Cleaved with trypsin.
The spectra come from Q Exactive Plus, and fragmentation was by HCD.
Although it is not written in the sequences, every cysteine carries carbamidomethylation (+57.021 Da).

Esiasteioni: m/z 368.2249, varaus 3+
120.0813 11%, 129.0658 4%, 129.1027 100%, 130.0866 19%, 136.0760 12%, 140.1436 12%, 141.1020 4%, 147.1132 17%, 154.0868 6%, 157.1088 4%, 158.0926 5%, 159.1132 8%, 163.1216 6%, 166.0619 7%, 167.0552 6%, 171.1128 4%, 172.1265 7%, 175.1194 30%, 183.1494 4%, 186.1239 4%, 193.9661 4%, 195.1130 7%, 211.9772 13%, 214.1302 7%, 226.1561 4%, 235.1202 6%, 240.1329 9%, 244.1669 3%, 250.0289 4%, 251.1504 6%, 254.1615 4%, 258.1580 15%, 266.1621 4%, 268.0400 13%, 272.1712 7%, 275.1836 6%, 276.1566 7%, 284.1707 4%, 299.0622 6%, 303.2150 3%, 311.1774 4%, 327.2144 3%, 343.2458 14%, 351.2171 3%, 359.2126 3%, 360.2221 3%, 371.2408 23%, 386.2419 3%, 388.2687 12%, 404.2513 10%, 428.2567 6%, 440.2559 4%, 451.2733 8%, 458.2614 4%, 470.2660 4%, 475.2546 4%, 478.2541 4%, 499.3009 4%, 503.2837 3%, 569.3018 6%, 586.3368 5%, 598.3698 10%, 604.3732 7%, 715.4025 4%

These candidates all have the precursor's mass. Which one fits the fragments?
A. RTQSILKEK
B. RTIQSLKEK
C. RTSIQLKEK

Answer: B

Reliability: secure
Fragment matches:
  129.1027 y(1)-H2O
  130.0866 y(1)-NH3
  147.1132 y(1)
  186.1239 b(3)^2
  258.1580 b(2)
  276.1566 y(2)
  343.2458 a(3)
  371.2408 b(3)
  386.2419 y(3)-H2O
  404.2513 y(3)
  458.2614 internal SLKE
  470.2660 b(8)-NH3^2
  499.3009 b(4)
  569.3018 b(5)-NH3
  586.3368 b(5)
  604.3732 y(5)
  715.4025 y(6)-NH3